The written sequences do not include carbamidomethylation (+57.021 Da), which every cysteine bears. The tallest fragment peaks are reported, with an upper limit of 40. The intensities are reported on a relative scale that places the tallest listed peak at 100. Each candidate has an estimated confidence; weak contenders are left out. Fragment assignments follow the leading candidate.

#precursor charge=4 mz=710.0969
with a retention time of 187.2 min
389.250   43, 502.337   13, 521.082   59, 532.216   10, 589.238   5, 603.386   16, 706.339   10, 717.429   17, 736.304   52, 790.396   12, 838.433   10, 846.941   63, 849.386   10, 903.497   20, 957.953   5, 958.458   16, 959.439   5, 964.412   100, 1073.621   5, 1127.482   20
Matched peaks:
m/z 389.250: y3 +ITR
m/z 502.337: y4 +L
m/z 603.386: y5 +T
m/z 717.429: y6 +N
m/z 903.497: y7 +W
m/z 1073.621: y9 +AV
m/z 846.941: y14^2+
m/z 838.433: y14-NH3^2+
m/z 532.216: b5-H2O
m/z 589.238: b6-H2O
m/z 736.304: b7-H2O
m/z 849.386: b8-H2O
m/z 964.412: b9-H2O
m/z 1127.482: b10-H2O
m/z 959.439: b17-NH3^2+
Possible sequences:
1. EPDAHGFIDYPQQEHAVWNTLITR | 90%
Mods: none | Intensity explained: 79% | Cleavages seen: 7 of 23 | Organism: Pseudomonas putida | Observed mass: 2836.358 Da

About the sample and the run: The analysed material came from Pseudomonas putida KT2440. Sample conditions: strain: PaW85 (KT2440 isogenic); material: whole cells; genotype: wild type; medium: M9 glucose + casamino acids; time: mid-log phase. Protein cleavage by trypsin. The instrument was LTQ Orbitrap XL.